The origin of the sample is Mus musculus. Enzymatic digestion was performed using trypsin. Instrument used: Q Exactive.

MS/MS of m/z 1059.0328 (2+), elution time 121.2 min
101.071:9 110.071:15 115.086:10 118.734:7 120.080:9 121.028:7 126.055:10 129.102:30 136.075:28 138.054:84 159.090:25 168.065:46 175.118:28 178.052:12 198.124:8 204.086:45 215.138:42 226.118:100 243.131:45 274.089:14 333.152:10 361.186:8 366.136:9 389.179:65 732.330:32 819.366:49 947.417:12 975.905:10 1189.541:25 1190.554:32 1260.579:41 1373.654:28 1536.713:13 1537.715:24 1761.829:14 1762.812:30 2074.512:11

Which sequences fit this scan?
ELIPQYLAELQSPEEMAR
Estimated confidence: confident, 99%
Lower-ranked matches: nothing close

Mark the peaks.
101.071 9 immonium Q
110.071 15 unassigned
115.086 10 unassigned
118.734 7 unassigned
120.080 9 unassigned
121.028 7 unassigned
126.055 10 unassigned
129.102 30 unassigned
136.075 28 immonium Y
138.054 84 unassigned
159.090 25 unassigned
168.065 46 unassigned
175.118 28 y1+
178.052 12 unassigned
198.124 8 unassigned
204.086 45 unassigned
215.138 42 a2+
226.118 100 unassigned
243.131 45 b2+
274.089 14 unassigned
333.152 10 unassigned
361.186 8 unassigned
366.136 9 unassigned
389.179 65 PQY internal
732.330 32 y6+
819.366 49 y7+
947.417 12 y8+
975.905 10 unassigned
1189.541 25 y10+
1190.554 32 y10+ M+1
1260.579 41 y11+
1373.654 28 y12+
1536.713 13 y13+
1537.715 24 y13+ M+1
1761.829 14 y15+
1762.812 30 unassigned
2074.512 11 unassigned

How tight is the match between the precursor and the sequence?
The theoretical m/z is 1059.0328, which gives an error of 0.0 ppm.

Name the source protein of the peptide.
Tubulin-specific chaperone D (Tbcd, Q8BYA0), residues 757 to 774.